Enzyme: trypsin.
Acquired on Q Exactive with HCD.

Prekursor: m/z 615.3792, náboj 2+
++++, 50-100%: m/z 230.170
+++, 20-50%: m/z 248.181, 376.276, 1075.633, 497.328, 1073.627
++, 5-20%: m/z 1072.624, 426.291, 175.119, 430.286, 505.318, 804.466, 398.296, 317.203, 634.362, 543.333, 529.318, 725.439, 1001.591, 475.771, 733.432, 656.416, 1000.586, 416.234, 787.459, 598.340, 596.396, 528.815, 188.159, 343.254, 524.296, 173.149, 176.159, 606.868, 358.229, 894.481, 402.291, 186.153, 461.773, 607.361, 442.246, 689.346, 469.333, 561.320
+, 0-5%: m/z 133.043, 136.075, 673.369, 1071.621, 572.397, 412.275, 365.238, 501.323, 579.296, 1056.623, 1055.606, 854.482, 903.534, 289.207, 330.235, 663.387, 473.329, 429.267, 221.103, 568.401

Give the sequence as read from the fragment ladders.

With m/z 615.3792 and charge 2+, the precursor has a neutral mass of 1228.744 Da.

From a start of water plus a proton (19.018), the y ions read from the C-terminal end:
y1 376.276: +357.258 = K(+229.16)
y2 505.318: +129.042 = E
y3 634.362: +129.044 = E
y4 733.432: +99.070 = V
y5 804.466: +71.034 = A
y6 903.534: +99.068 = V
From the final y ion to the full peptide (MH+): 326.22 = P with the terminal +229.16

b series, read from the N-terminus, beginning at a proton (1.007):
b2 426.291: +425.284 = maybe P + V, after taking off the terminal +229.16; order not shown
b3 497.328: +71.037 = A
b4 596.396: +99.068 = V
b5 725.439: +129.043 = E
b6 854.482: +129.043 = E
What remains between the final b ion and the whole peptide (MH+, less water)? 357.26 = K(+229.16)

So the match is [+229.1629]-PVAVEEK[+229.1629], and its mass works out to 1228.743 Da.

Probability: 99%
Assignments: 230.170 is cleaved tag; 376.276 is y1; 398.296 is a2; 426.291 is b2; 469.333 is a3; 497.328 is b3; 505.318 is y2; 568.401 is a4; 596.396 is b4; 606.868 is precursor-NH3²⁺; 634.362 is y3; 725.439 is b5; 733.432 is y4; 804.466 is y5; 854.482 is b6; 903.534 is y6